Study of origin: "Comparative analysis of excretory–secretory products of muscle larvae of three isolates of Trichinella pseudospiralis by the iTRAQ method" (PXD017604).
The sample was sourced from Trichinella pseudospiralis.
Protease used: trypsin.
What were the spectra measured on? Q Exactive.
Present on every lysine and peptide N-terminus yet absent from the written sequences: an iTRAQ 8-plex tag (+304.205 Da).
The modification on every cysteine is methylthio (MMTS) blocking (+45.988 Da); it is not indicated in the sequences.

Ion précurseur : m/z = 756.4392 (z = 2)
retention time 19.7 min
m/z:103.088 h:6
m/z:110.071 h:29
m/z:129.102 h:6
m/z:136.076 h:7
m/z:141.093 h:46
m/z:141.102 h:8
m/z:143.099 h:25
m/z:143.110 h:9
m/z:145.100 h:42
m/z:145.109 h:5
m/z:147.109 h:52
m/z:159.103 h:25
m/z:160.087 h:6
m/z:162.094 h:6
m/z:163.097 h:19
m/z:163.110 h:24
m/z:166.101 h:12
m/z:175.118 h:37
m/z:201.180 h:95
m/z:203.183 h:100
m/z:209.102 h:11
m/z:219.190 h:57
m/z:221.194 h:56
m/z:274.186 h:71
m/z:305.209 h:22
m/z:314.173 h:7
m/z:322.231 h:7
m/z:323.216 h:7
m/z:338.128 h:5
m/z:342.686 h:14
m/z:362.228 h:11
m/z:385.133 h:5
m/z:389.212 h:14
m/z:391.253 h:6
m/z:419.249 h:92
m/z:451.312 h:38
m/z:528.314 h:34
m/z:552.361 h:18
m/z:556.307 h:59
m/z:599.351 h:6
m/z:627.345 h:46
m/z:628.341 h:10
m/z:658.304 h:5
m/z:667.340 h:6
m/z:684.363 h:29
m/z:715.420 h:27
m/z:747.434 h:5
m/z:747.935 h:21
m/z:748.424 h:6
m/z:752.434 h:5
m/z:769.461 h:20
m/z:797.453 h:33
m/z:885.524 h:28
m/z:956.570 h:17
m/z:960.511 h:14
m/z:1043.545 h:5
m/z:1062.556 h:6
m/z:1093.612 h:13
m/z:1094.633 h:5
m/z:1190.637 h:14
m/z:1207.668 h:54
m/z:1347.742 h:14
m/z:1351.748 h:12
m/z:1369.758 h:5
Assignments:
| m/z | ion |
|---|---|
| 451.312 | y1 +K |
| 552.361 | y2 +T |
| 715.420 | y3 +Y |
| 885.524 | y5 +GI |
| 956.570 | y6 +A |
| 1093.612 | y7 +H |
| 419.249 | b1 +N |
| 556.307 | b2 +H |
| 627.345 | b3 +A |
| 684.363 | b4 +G |
| 342.686 | b4++ |
| 797.453 | b5 +I |
| 960.511 | b6 +Y |
| 667.340 | b4-NH3 |
| 1043.545 | b7-H2O |
| 391.253 | a1 |
| 528.314 | a2 |
| 599.351 | a3 |
| 747.434 | precursor-H2O++ |
| 110.071 | Imm-H |
| 136.076 | Imm-Y |
| 305.209 | intact tag |
Plausible peptides:
* NHAGIYTK (high)
Molecular formula: C54[13C]14H110N18[15N]2O18 | Mass error: -5.2 ppm | Intensity explained: 37% | Backbone bonds with an ion: 7 of 7 | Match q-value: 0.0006 | Observed mass: 1510.864 Da | Order taken from the database: none